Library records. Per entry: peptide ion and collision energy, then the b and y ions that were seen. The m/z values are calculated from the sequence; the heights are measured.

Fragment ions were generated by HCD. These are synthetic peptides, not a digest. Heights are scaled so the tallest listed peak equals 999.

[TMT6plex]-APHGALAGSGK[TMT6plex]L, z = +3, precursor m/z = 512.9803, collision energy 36
m/z 132.102 (10) <y1>
m/z 268.163 (290) <b3++>
m/z 296.674 (779) <b4++>
m/z 301.207 (70) <b1>
m/z 332.192 (999) <b5++>
m/z 388.734 (260) <b6++>
m/z 398.260 (50) <b2>
m/z 424.253 (60) <b7++>
m/z 452.764 (20) <b8++>
m/z 489.360 (30) <y2>
m/z 535.319 (50) <b3>
m/z 546.381 (110) <y3>
m/z 592.340 (20) <b4>
m/z 633.413 (100) <y4>
m/z 663.378 (70) <b5>
m/z 690.435 (350) <y5>
m/z 761.472 (290) <y6>
m/z 776.462 (10) <b6>
m/z 874.556 (60) <y7>
m/z 945.593 (20) <y8>
m/z 1002.615 (10) <y9>

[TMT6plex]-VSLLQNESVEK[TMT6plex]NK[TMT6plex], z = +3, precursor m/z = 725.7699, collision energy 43
m/z 329.239 (869) <b1>
m/z 376.276 (400) <y1>
m/z 416.271 (999) <b2>
m/z 424.292 (180) <y3++>
m/z 488.813 (80) <y4++>
m/z 490.319 (350) <y2>
m/z 529.355 (839) <b3>
m/z 538.347 (50) <y5++>
m/z 581.863 (110) <y6++>
m/z 642.439 (420) <b4>
m/z 646.385 (40) <y7++>
m/z 703.406 (50) <y8++>
m/z 767.435 (50) <y9++>
m/z 770.497 (220) <b5>
m/z 823.978 (40) <y10++>
m/z 843.496 (20) <b11++>
m/z 847.577 (100) <y3>
m/z 880.520 (10) <y11++>
m/z 884.540 (90) <b6>
m/z 900.517 (20) <b12++>
m/z 924.036 (50) <y12++>
m/z 976.619 (100) <y4>
m/z 1013.583 (80) <b7>
m/z 1075.688 (40) <y5>
m/z 1100.615 (60) <b8>
m/z 1162.720 (60) <y6>
m/z 1199.683 (20) <b9>
m/z 1291.762 (20) <y7>
m/z 1328.726 (20) <b10>
m/z 1405.805 (20) <y8>

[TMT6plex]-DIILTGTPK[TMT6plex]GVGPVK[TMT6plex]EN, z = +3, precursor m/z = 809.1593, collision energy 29
m/z 345.197 (559) <b1>
m/z 408.245 (20) <y5++>
m/z 458.281 (480) <b2>
m/z 571.365 (579) <b3>
m/z 619.361 (130) <y3>
m/z 684.449 (350) <b4>
m/z 699.442 (430) <b9++>
m/z 718.430 (20) <y4>
m/z 727.953 (240) <b10++>
m/z 741.956 (999) <y10++>
m/z 777.487 (529) <b11++>
m/z 785.497 (230) <b5>
m/z 792.480 (150) <y11++>
m/z 805.998 (270) <b12++>
m/z 815.482 (180) <y5>
m/z 820.990 (340) <y12++>
m/z 842.518 (140) <b6>
m/z 854.524 (30) <b13++>
m/z 871.514 (350) <y13++>
m/z 872.504 (470) <y6>
m/z 904.058 (70) <b14++>
m/z 928.056 (320) <y14++>
m/z 943.566 (270) <b7>
m/z 971.572 (60) <y7>
m/z 984.598 (260) <y15++>
m/z 1028.594 (170) <y8>
m/z 1040.619 (40) <b8>
m/z 1041.140 (190) <y16++>
m/z 1482.904 (60) <y10>

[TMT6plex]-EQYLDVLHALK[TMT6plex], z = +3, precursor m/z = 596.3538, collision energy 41
m/z 349.232 (160) <y4++>
m/z 359.213 (110) <b1>
m/z 376.276 (380) <y1>
m/z 487.271 (270) <b2>
m/z 489.360 (490) <y2>
m/z 560.397 (649) <y3>
m/z 614.332 (20) <b8++>
m/z 650.335 (300) <b3>
m/z 697.456 (220) <y4>
m/z 763.419 (100) <b4>
m/z 810.540 (40) <y5>
m/z 878.446 (999) <b5>
m/z 977.514 (260) <b6>
m/z 1090.598 (110) <b7>

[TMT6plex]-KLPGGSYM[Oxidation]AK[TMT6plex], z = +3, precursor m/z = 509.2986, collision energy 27
m/z 297.678 (200) <y3++>
m/z 341.726 (70) <b5++>
m/z 376.276 (539) <y1>
m/z 379.209 (420) <y4++>
m/z 385.242 (150) <b6++>
m/z 422.725 (60) <y5++>
m/z 447.313 (899) <y2>
m/z 466.774 (290) <b7++>
m/z 471.349 (999) <b2>
m/z 528.273 (799) <y8++>
m/z 540.292 (300) <b8++>
m/z 575.810 (100) <b9++>
m/z 594.348 (749) <y3>
m/z 625.423 (130) <b4>
m/z 682.445 (150) <b5>
m/z 757.412 (80) <y4>
m/z 769.477 (360) <b6>
m/z 932.540 (120) <b7>
m/z 958.487 (50) <y7>

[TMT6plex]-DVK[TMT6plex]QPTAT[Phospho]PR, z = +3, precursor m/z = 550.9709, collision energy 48
m/z 175.119 (709) <y1>
m/z 272.172 (999) <y2>
m/z 345.197 (390) <b1>
m/z 401.265 (200) <b3++>
m/z 444.266 (140) <b2>
m/z 465.295 (270) <b4++>
m/z 513.821 (30) <b5++>
m/z 564.345 (110) <b6++>
m/z 599.863 (30) <b7++>

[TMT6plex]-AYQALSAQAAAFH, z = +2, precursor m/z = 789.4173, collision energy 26
m/z 156.077 (999) <y1>
m/z 301.207 (60) <b1>
m/z 303.145 (599) <y2>
m/z 374.182 (220) <y3>
m/z 445.219 (140) <y4>
m/z 464.271 (50) <b2>
m/z 516.257 (100) <y5>
m/z 592.329 (90) <b3>
m/z 644.315 (30) <y6>
m/z 663.366 (130) <b4>
m/z 715.352 (40) <y7>
m/z 776.450 (270) <b5>
m/z 802.384 (70) <y8>
m/z 863.482 (130) <b6>
m/z 915.468 (20) <y9>
m/z 934.520 (140) <b7>
m/z 986.505 (30) <y10>
m/z 1062.578 (180) <b8>
m/z 1114.564 (30) <y11>
m/z 1133.615 (160) <b9>
m/z 1204.652 (240) <b10>
m/z 1275.689 (380) <b11>
m/z 1277.627 (20) <y12>
m/z 1422.758 (310) <b12>

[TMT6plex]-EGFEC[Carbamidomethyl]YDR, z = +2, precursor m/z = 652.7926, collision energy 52
m/z 175.119 (999) <y1>
m/z 290.146 (70) <y2>
m/z 359.213 (300) <b1>
m/z 416.234 (430) <b2>
m/z 445.179 (10) <y6++>
m/z 453.209 (30) <y3>
m/z 563.303 (270) <b3>
m/z 613.240 (50) <y4>
m/z 692.345 (120) <b4>
m/z 946.372 (10) <y7>

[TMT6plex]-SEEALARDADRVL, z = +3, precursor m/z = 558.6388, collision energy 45
m/z 132.102 (190) <y1>
m/z 231.170 (110) <y2>
m/z 317.202 (220) <b1>
m/z 387.271 (569) <y3>
m/z 422.735 (20) <y7++>
m/z 446.245 (569) <b2>
m/z 458.254 (30) <y8++>
m/z 493.777 (140) <b7++>
m/z 502.298 (80) <y4>
m/z 514.796 (20) <y9++>
m/z 550.315 (90) <y10++>
m/z 551.291 (180) <b8++>
m/z 573.336 (290) <y5>
m/z 575.287 (999) <b3>
m/z 586.809 (30) <b9++>
m/z 614.836 (40) <y11++>
m/z 644.323 (509) <b10++>
m/z 646.325 (699) <b4>
m/z 679.357 (20) <y12++>
m/z 688.362 (170) <y6>
m/z 759.409 (220) <b5>
m/z 830.446 (50) <b6>

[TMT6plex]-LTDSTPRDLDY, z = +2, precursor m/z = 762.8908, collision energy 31
m/z 182.081 (20) <y1>
m/z 297.108 (40) <y2>
m/z 343.254 (170) <b1>
m/z 444.302 (60) <b2>
m/z 500.785 (50) <b7++>
m/z 558.298 (190) <b8++>
m/z 559.329 (589) <b3>
m/z 614.840 (40) <b9++>
m/z 646.361 (80) <b4>
m/z 672.354 (999) <b10++>
m/z 747.409 (360) <b5>
m/z 778.373 (120) <y6>
m/z 879.421 (30) <y7>
m/z 966.453 (539) <y8>
m/z 1081.480 (60) <y9>
m/z 1182.527 (190) <y10>

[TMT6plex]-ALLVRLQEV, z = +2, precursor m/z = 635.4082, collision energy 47
m/z 118.086 (90) <y1>
m/z 247.129 (10) <y2>
m/z 301.207 (549) <b1>
m/z 375.187 (20) <y3>
m/z 391.776 (130) <b5++>
m/z 414.291 (809) <b2>
m/z 448.318 (10) <b6++>
m/z 512.347 (30) <b7++>
m/z 527.375 (999) <b3>
m/z 626.444 (270) <b4>
m/z 644.373 (70) <y5>
m/z 743.441 (30) <y6>
m/z 856.525 (40) <y7>
m/z 969.609 (60) <y8>

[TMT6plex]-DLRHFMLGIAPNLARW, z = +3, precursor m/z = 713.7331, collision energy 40
m/z 205.097 (70) <y1>
m/z 307.695 (200) <b3++>
m/z 345.197 (589) <b1>
m/z 361.198 (80) <y2>
m/z 376.224 (120) <b4++>
m/z 378.711 (70) <y6++>
m/z 432.235 (80) <y3>
m/z 449.758 (260) <b5++>
m/z 458.281 (130) <b2>
m/z 515.279 (420) <b6++>
m/z 545.319 (70) <y4>
m/z 571.821 (240) <b7++>
m/z 600.331 (999) <b8++>
m/z 614.382 (120) <b3>
m/z 656.873 (609) <b9++>
m/z 659.362 (160) <y5>
m/z 692.392 (799) <b10++>
m/z 756.415 (519) <y6>
m/z 797.940 (470) <b12++>
m/z 827.452 (360) <y7>
m/z 841.459 (50) <y14++>
m/z 854.482 (50) <b13++>
m/z 890.000 (80) <b14++>
m/z 898.001 (480) <y15++>
m/z 898.510 (609) <b5>
m/z 940.536 (150) <y8>
m/z 997.558 (400) <y9>
m/z 1110.642 (200) <y10>
m/z 1142.634 (30) <b7>
m/z 1199.656 (110) <b8>
m/z 1241.682 (120) <y11>
m/z 1383.777 (60) <b10>
m/z 1388.751 (60) <y12>
m/z 1525.810 (60) <y13>